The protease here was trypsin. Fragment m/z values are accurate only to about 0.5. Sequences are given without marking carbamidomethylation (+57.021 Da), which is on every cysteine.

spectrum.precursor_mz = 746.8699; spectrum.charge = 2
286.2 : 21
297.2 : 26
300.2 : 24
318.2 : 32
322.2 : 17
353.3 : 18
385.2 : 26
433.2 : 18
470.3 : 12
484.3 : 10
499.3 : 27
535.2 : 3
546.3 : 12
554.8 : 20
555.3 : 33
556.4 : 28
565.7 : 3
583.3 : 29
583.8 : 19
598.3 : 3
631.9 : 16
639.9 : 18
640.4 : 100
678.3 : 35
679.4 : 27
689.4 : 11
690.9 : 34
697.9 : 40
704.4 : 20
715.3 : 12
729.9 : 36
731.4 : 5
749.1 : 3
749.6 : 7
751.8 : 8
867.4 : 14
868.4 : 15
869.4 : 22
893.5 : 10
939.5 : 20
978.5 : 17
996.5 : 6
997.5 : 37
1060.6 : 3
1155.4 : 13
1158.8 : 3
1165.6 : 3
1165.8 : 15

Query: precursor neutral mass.
Taking the proton mass 1.00728 off the m/z and then multiplying by 2 gives 1491.725 Da.

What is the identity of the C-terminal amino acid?
Lysine, K.

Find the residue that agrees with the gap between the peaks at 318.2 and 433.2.
The gap is 115.0, which matches aspartate (D), residue mass 115.0.

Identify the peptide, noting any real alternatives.
VDLGIGAYRDDNGK 98%

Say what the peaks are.
a3 or y3-H2O (300.2), y3 (318.2), b4 (385.2), y4 (433.2), a5 (470.3), y10²⁺ (554.8), b6 (555.3), y11²⁺ (583.3), a7 (598.3), y12²⁺ (639.9), y6 (704.4), y7 (867.4), y9-NH3 (978.5), b10 (1060.6), y11 (1165.6)

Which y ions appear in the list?
y3, y4, y6, y7, y10, y11 and y12.

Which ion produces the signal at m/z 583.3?
m/z: 583.3 | Ion: y11²⁺ | Description: the last 11 residues (GIGAYRDDNGK), charge 2+

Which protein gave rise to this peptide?
Aspartate aminotransferase, cytoplasmic (AAT2, P23542), residues 33 to 46.

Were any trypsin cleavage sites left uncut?
1 (after R9).